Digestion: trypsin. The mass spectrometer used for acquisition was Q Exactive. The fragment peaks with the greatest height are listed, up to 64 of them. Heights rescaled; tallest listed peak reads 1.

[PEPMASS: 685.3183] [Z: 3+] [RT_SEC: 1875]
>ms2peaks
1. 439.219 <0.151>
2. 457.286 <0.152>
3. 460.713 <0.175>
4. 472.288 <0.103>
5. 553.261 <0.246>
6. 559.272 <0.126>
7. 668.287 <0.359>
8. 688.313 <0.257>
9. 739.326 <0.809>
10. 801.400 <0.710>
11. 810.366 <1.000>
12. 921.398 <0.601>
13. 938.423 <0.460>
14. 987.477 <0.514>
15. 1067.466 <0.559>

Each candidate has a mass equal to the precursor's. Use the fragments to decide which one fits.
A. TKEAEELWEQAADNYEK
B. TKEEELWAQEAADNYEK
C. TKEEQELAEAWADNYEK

Answer: A, TKEAEELWEQAADNYEK.

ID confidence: almost certain
Fragment ions: 439.219 is y3, 460.713 is y8-H2O 2+, 553.261 is y4, 559.272 is b5, 668.287 is y5, 688.313 is b6, 739.326 is y6, 801.400 is b7, 810.366 is y7, 921.398 is y8-NH3, 938.423 is y8, 987.477 is b8, 1067.466 is y9